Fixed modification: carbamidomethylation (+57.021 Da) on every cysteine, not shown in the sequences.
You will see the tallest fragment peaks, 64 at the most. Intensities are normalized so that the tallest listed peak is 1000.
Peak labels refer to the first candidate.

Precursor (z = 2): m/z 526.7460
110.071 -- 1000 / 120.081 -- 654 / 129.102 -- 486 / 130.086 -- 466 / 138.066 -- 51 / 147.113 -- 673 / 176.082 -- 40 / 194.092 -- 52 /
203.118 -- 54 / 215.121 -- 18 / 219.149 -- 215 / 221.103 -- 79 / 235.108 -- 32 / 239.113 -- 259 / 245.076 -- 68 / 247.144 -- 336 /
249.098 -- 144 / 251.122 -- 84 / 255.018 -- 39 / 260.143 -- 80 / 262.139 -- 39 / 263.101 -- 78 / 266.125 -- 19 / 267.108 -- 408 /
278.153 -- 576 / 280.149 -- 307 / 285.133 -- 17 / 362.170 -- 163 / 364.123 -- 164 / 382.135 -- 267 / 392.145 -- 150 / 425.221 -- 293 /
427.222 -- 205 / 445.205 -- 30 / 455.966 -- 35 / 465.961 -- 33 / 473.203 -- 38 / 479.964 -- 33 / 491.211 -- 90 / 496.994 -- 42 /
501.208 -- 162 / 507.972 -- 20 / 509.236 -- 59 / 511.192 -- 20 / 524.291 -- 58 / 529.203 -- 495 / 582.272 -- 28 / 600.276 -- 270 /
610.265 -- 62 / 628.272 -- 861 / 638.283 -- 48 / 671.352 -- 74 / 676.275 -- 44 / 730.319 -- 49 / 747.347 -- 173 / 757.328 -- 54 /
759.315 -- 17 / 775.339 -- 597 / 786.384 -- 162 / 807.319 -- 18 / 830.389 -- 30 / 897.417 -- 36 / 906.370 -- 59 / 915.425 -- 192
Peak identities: 147.11 y1 | 278.15 y2 | 425.22 y3 | 524.29 y4 | 671.35 y5 | 786.38 y6 | 915.43 y7 | 267.11 b2 | 382.14 b3 | 529.20 b4 | 628.27 b5 | 775.34 b6 | 129.10 y1-H2O | 130.09 y1-NH3 | 260.14 y2-H2O | 897.42 y7-H2O | 249.10 b2-H2O | 364.12 b3-H2O | 511.19 b4-H2O | 610.27 b5-H2O | 757.33 b6-H2O | 239.11 a2 | 501.21 a4 | 600.28 a5 | 747.35 a6 | 219.15 internal-FV-CO | 235.11 internal-DF-CO | 245.08 internal-ED | 247.14 internal-FV | 263.10 internal-DF | 362.17 internal-DFV | 392.15 internal-EDF | 491.21 internal-EDFV | 509.24 internal-DFVF | 110.07 H immonium | 120.08 F immonium
Sequence: HEDFVFMK
How sure: 99%
Other possibilities: nothing close
Modifications: none
Calculated mass: 1051.4797 Da
Error: -2.1 ppm
Protein match: CD40 ligand (CD40LG, P29965)
Protein positions: 60-67
Protein's organism: Homo sapiens
Order taken from the database: none

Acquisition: This sample is of Homo sapiens origin. Note that fragmentation was by HCD.